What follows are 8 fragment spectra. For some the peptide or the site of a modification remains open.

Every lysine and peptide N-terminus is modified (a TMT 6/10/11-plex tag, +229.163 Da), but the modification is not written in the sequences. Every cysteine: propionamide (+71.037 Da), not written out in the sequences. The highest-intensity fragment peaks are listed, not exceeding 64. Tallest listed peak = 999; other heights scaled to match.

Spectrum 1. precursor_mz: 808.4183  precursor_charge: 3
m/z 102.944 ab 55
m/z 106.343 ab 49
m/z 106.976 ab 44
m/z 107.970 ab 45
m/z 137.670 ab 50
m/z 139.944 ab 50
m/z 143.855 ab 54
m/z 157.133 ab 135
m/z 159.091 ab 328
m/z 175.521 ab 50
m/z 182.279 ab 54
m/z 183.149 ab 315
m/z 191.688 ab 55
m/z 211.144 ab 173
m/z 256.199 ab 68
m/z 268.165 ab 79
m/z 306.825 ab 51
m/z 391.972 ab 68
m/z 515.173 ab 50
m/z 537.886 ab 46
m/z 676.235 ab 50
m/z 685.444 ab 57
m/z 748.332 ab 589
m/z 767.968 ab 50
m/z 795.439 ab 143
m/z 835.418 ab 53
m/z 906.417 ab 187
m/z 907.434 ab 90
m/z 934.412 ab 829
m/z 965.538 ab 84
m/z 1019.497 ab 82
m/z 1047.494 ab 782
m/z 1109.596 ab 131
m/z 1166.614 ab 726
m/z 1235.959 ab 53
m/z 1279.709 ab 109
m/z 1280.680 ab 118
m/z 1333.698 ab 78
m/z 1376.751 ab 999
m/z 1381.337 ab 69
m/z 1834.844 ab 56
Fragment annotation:
y7	795.439
y9	965.538
y11	1109.596
y12	1166.614
y13	1279.709
y14	1376.751
b6	748.332
b7	934.412
b8	1047.494
a7	906.417
a8	1019.497
internal-LP-CO	183.149
internal-LP	211.144
internal-PLG	268.165
imm(W)	159.091
Candidates:
* DDSSGGWLPLGGSGLSSVTVFR | high, 90%
Molecular formula: C104[13C]4H168N27[15N]O35 | Theoretical neutral mass: 2422.2331 Da | Source protein: Sprouty-related, EVH1 domain-containing protein 1 (Spred1, Q924S8) | Protein positions: 25-46

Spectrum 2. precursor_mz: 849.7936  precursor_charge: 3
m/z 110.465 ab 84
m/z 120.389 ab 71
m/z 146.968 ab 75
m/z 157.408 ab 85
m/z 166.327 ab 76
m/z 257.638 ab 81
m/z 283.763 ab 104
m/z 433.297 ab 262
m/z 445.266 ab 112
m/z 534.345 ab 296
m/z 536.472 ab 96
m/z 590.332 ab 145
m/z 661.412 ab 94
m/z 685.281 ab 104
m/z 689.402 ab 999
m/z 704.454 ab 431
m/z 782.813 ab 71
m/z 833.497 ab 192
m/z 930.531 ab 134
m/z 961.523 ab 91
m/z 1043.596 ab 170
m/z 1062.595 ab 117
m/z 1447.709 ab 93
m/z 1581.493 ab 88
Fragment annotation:
y2	433.297
y3	534.345
y5	704.454
y6	833.497
y8	1062.595
b4	590.332
b5	689.402
b9	1043.596
a5	661.412
Candidates:
* SATTVPSGLGAGEQTQEGLTGK | high, 90%
Molecular formula: C102[13C]8H185N27[15N]2O39 | Theoretical neutral mass: 2546.3594 Da | Source protein: Protein bassoon (Bsn, O88737) | Protein positions: 326-347

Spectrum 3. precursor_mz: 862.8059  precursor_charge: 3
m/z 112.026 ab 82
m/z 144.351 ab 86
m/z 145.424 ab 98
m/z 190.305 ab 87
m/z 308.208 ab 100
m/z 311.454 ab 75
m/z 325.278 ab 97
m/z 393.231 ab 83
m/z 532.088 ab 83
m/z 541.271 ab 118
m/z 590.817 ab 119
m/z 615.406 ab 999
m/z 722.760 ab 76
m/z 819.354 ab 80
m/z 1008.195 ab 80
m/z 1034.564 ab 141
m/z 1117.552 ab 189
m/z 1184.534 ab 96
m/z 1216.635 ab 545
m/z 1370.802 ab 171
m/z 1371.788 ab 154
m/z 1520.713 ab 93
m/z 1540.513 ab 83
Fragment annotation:
y4	615.406
y4++	308.208
y12	1370.802
b10	1216.635
Candidates:
* ATPATEESTVPATQSSALPAAK | low, 60%

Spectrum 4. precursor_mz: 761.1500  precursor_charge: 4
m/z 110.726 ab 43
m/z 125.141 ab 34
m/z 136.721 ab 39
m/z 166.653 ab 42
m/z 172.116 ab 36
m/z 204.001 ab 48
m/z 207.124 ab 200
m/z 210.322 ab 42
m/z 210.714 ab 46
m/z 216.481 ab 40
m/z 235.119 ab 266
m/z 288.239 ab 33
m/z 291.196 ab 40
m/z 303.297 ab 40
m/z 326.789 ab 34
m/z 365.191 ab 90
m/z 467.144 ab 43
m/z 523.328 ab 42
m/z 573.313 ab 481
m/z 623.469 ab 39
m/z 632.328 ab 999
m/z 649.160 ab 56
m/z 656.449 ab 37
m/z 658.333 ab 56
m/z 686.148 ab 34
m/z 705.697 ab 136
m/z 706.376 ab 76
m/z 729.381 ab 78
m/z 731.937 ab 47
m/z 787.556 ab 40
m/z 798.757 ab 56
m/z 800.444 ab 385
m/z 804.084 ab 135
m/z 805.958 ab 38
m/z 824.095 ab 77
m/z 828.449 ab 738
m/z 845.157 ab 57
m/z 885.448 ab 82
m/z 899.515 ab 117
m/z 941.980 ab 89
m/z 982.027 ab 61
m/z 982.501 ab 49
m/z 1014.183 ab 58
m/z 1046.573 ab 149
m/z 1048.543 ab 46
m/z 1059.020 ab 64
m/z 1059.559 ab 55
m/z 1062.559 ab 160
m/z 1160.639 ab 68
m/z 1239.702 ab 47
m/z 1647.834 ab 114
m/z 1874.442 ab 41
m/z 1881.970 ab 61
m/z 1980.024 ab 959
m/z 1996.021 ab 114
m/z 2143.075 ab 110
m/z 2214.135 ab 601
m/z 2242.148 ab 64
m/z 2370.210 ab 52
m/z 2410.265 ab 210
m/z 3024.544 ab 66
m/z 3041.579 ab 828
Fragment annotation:
y5	573.313
y7	800.444
y8	899.515
y9	1046.573
y10	1160.639
y16++	885.448
y17++	941.980
y18	1980.024
y19+++	706.376
y20	2214.135
y22	2410.265
y22+++	804.084
b3	632.328
b4	729.381
b5	828.449
b7	1062.559
b13	1647.834
b15	1881.970
b16	1996.021
b17	2143.075
b18	2242.148
b19	2370.210
precursor	3041.579
internal-PH-CO	207.124
internal-PH	235.119
Candidates:
* CLDPVPHPINFGGPHNFVQVPGFPR | very high, 99%
Molecular formula: C139[13C]4H210N37[15N]O34S | Theoretical neutral mass: 3040.5697 Da | Source protein: Contactin-associated protein 1 (Cntnap1, O54991) | Protein positions: 356-380

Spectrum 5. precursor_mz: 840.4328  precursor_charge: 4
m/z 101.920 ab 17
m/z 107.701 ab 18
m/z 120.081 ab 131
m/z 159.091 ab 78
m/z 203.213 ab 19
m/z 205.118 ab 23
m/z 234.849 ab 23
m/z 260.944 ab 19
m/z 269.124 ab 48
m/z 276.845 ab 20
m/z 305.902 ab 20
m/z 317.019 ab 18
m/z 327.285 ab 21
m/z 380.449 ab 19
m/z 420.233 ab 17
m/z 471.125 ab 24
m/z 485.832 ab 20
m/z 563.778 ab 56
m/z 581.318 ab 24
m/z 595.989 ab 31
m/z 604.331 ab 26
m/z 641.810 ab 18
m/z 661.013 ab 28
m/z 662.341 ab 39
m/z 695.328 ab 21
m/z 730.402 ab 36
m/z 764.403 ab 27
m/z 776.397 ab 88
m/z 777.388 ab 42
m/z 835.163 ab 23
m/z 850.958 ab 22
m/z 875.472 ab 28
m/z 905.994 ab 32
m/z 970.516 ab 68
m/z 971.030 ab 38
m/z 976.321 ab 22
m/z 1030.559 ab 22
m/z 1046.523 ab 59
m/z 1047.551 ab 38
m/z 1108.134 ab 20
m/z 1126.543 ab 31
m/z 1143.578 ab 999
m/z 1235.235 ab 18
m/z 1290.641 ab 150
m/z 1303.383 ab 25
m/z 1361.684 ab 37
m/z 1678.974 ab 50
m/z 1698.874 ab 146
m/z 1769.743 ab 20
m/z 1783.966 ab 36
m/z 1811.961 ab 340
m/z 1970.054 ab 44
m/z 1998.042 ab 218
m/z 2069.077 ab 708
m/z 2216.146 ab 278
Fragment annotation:
y6	662.341
y7	776.397
y10	1046.523
y11	1143.578
y12	1290.641
y13	1361.684
b8++	764.403
b10	1698.874
b11	1811.961
b12	1998.042
b13	2069.077
b14	2216.146
y11-NH3	1126.543
y11-NH3++	563.778
a11	1783.966
a12	1970.054
internal-PGN	269.124
imm(F)	120.081
imm(W)	159.091
Candidates:
* NWKPYHQDGNIWAFPGNVNSDSVVR | high, 90%
Molecular formula: C147[13C]8H226N40[15N]2O42 | Theoretical neutral mass: 3357.7049 Da | Source protein: Contactin associated protein-like 2 (Cntnap2, E9QNF7) | Protein positions: 123-147

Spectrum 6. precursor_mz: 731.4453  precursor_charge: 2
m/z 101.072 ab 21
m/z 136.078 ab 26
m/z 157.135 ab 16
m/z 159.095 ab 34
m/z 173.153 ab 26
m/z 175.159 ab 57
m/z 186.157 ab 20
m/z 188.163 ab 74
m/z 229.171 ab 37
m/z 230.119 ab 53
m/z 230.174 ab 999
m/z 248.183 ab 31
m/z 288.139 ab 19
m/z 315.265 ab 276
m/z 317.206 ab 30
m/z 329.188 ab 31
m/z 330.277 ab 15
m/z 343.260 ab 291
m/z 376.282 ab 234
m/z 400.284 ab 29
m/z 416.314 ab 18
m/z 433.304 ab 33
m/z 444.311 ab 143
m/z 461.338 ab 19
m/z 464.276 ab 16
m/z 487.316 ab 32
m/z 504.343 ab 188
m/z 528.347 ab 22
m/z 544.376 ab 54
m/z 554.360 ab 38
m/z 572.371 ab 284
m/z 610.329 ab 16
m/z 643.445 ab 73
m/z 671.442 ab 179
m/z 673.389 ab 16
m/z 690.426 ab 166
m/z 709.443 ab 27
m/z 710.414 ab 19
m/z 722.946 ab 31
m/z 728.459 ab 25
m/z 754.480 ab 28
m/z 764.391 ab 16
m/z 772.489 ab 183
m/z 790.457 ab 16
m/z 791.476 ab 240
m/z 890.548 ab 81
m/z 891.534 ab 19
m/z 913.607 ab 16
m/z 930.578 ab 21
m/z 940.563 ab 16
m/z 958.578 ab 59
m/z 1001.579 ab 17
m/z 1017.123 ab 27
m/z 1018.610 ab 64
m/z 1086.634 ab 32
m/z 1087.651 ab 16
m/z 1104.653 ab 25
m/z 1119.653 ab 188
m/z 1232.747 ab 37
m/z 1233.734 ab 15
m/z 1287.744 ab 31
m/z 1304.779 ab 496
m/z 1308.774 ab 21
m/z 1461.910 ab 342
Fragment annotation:
y1	376.282
y2	504.343
y3	690.426
y4	791.476
y5	890.548
y6	1018.610
y7	1119.653
b1	343.260
b2	444.311
b3	572.371
b4	671.442
b5	772.489
b6	958.578
b7	1086.634
y2-NH3	487.316
y6-NH3	1001.579
b3-H2O	554.360
b5-H2O	754.480
b6-H2O	940.563
a1	315.265
a2	416.314
a3	544.376
a4	643.445
a6	930.578
precursor-NH3++	722.946
precursor	1461.910
internal-TQ	230.119
internal-TW	288.139
internal-TQV	329.188
imm(Q)	101.072
imm(W)	159.095
cleaved tag	230.174
Candidates:
* ITQVTWQK | very high, 99%
Molecular formula: C62[13C]8H114N14[15N]2O17 | Theoretical neutral mass: 1460.8757 Da | Source protein: Nectin-1 (Nectin1, Q9JKF6) | Protein positions: 62-69

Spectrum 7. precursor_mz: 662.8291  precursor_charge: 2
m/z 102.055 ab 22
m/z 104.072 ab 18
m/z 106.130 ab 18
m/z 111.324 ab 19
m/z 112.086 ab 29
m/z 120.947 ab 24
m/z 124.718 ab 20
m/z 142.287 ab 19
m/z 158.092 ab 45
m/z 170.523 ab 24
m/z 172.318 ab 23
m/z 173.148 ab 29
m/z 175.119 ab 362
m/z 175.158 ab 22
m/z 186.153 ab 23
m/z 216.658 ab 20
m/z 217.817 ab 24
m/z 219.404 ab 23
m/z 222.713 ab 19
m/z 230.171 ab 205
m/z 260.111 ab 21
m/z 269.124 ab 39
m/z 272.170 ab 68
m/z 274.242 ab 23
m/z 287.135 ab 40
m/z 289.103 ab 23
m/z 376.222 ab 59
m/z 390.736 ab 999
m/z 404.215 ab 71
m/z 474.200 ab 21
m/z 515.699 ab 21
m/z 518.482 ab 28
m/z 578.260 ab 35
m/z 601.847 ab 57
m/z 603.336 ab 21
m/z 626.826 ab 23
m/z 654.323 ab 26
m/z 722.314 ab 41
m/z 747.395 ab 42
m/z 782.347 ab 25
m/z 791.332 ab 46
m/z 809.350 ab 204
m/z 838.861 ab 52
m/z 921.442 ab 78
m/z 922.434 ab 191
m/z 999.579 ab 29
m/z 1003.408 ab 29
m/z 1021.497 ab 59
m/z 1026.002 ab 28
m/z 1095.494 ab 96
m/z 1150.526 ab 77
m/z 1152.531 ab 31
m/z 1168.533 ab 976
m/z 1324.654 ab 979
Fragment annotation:
y1	175.119
y5	603.336
y7	747.395
y8	921.442
b1	404.215
b2	578.260
b4	722.314
b5	809.350
b6	922.434
b7	1021.497
b8	1150.526
y1-NH3	158.092
y2-NH3	287.135
b5-H2O	791.332
a1	376.222
precursor-NH3++	654.323
precursor	1324.654
imm(E)	102.055
imm(R-NH3)	112.086
cleaved tag	230.171
Candidates:
* CCSGSLVER | very high, 99%
Molecular formula: C50[13C]4H94N15[15N]O18S2 | Theoretical neutral mass: 1323.6478 Da | Source protein: Albumin (Alb, P07724) | Protein positions: 500-508

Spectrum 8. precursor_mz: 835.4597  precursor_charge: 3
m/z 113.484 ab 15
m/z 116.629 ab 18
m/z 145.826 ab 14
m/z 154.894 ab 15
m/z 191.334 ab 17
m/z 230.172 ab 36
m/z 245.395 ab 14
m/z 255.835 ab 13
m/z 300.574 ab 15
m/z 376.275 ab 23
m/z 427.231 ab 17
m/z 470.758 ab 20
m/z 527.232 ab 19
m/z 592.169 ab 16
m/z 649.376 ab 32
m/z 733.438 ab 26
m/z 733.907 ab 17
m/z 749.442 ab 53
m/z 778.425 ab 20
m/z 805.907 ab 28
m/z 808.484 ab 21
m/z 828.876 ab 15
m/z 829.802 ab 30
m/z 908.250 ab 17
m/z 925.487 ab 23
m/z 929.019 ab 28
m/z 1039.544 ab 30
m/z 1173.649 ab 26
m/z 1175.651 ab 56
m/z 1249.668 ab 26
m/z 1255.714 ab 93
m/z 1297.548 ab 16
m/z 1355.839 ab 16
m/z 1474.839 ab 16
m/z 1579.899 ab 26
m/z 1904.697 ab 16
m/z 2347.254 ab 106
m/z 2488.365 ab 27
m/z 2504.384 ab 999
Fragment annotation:
y1	376.275
y4	649.376
y5	778.425
y6	925.487
y7	1039.544
y9	1249.668
b6	1255.714
b8++	733.438
b9	1579.899
precursor	2504.384
cleaved tag	230.172
Candidates:
* NYYKVEPLNFEGSEK | high, 90%
Molecular formula: C107[13C]12H181N22[15N]3O33 | Theoretical neutral mass: 2503.3567 Da | Source protein: Beta-hexosaminidase subunit beta (Hexb, P20060) | Protein positions: 441-455

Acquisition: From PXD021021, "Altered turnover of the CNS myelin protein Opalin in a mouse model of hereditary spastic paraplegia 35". The sample comes from Mus musculus. Enzyme: trypsin. What were the spectra measured on? LTQ Orbitrap Velos. Fragments with a clear isotope pattern were recalculated as singly charged ions.